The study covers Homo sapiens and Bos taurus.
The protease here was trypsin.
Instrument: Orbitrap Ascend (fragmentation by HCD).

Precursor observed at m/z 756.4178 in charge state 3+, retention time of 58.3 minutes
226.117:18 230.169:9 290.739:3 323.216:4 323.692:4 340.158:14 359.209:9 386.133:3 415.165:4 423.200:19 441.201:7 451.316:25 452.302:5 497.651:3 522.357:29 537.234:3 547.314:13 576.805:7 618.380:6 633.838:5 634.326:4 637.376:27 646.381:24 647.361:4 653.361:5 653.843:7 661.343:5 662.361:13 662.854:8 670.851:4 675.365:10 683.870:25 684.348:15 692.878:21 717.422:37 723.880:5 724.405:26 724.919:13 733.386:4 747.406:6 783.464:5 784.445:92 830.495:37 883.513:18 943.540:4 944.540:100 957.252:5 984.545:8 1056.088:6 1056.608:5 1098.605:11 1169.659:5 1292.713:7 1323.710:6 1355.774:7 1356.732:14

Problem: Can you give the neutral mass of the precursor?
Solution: Result 2266.232 Da; calc: (m/z − 1.00728) × 3.

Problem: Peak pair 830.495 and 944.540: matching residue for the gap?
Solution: Between the peaks lies a gap of 114.045, matching asparagine (N), for which the residue mass is 114.043.

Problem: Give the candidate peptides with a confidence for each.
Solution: [+304.2071]-NQVALNPQNTVFDAK[+304.2071], 0.99

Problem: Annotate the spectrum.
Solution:
944.54: b6
784.45: y4
830.50: b5
717.42: b4
522.36: y2
637.38: y3
451.32: y1
646.38: b3
883.51: y5
226.12: internal PQ
340.16: internal NPQ
547.31: b2
662.36: y9^2+
1098.61: y7
653.84: y9-NH3^2+
1323.71: y9
618.38: a3
1169.66: b8
653.36: y9-H2O^2+

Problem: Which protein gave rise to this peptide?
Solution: Heat shock 70 kDa protein 1A (HSPA1A, P0DMV8, Homo sapiens), residues 57 to 71 (shared; other genes: 3).

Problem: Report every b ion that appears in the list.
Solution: b2, b3, b4, b5, b6 and b8.

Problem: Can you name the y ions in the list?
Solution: y1, y2, y3, y4, y5, y7 and y9.